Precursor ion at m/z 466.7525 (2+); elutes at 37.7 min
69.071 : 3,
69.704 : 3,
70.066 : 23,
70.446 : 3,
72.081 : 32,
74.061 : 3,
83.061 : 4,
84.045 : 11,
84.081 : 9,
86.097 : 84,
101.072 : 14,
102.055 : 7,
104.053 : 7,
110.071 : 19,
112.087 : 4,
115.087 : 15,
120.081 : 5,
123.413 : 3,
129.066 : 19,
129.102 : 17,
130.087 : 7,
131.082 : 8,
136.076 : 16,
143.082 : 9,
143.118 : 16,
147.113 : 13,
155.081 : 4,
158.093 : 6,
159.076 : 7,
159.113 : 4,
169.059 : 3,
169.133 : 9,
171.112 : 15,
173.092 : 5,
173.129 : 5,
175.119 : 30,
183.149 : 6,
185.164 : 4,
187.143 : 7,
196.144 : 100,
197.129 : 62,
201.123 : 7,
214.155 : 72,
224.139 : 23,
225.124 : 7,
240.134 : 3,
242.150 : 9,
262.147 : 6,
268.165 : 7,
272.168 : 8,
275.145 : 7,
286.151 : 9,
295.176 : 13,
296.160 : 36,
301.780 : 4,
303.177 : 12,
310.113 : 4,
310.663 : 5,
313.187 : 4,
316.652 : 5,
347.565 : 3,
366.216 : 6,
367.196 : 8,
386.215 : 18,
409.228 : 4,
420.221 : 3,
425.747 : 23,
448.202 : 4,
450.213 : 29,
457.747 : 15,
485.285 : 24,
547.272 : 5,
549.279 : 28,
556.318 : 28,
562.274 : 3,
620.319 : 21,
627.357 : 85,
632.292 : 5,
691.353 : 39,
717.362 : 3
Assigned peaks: 175.119 y(1) +R | 303.177 y(2) +Q | 450.213 y(3) +M[Oxidation] | 549.279 y(4) +V | 275.145 y(4)++ | 620.319 y(5) +A | 310.663 y(5)++ | 691.353 y(6) +A | 242.150 b(2) +QI | 313.187 b(3) +A | 158.093 y(1)-NH3 | 286.151 y(2)-NH3 | 386.215 y(3)-CH4SO | 485.285 y(4)-CH4SO | 556.318 y(5)-CH4SO | 627.357 y(6)-CH4SO | 224.139 b(2)-H2O | 225.124 b(2)-NH3 | 295.176 b(3)-H2O | 296.160 b(3)-NH3 | 366.216 b(4)-H2O | 367.196 b(4)-NH3 | 101.072 a(1) | 214.155 a(2) | 457.747 p-H2O++ | 115.087 internal AA-CO | 143.082 internal AA | 143.118 internal AV-CO | 171.112 internal AV | 72.081 Imm-V | 84.045 Imm-Q-NH3 | 86.097 Imm-L/I | 104.053 Imm-M | 112.087 Imm-R-NH3
Best hit: QIAAVM[Oxidation]QR, probability 0.99
Chemical formula: C38H69N13O12S
Calculated monoisotopic mass: 931.4909 Da
Mass error: -0.5 ppm
Matched intensity: 61%
Bond coverage: 6 of 7
Species: Mus musculus
Measured neutral mass: 931.490 Da
Order taken from the database: Q1-I2

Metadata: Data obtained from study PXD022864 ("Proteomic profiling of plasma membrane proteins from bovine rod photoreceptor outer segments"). Species in the dataset: Bos taurus and Mus musculus. Experimental condition: material: retina serial section; section number: 5. Protease for the digest: trypsin. Instrument used: Q Exactive HF. Fragmentation used: HCD.